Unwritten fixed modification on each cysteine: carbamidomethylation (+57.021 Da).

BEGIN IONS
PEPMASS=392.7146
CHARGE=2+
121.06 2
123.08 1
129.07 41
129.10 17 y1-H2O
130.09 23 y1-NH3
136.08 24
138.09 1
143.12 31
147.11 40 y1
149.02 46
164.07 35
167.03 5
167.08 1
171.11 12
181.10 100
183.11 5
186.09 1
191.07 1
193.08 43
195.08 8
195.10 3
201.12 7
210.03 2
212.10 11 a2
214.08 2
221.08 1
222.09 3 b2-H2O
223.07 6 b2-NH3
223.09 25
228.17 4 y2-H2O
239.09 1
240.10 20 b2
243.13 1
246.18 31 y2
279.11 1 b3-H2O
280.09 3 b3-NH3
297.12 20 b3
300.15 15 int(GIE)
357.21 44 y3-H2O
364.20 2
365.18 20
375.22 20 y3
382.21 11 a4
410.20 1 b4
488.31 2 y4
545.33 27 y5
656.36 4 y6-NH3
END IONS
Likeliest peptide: (pyro)-QQGIEVK, almost certain, 99%
Modifications: cyclisation to pyroglutamate on the N-terminus
Formula: C34H57N9O12
Calculated monoisotopic mass: 783.4127 Da
Precursor mass error: +2.5 ppm
Explained intensity: 42%
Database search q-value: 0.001
Observed mass: 783.415 Da
Stretches of unproven order: Q1-Q2

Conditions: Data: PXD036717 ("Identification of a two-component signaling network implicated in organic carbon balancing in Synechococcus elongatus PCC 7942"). Source species: Synechococcus elongatus PCC 7942 = FACHB-805. Conditions of this sample: strain: PCC 7942; material: cells; genotype: sucrose export strain (CscB-SPS); extract: streptavidin-enriched biotinylated proteins; comparison: ManS-APEX2 bait versus parent strain without fusion. Digestion enzyme: trypsin. Instrument | Q Exactive. Charge deconvolution was applied to those fragments whose charge was readable.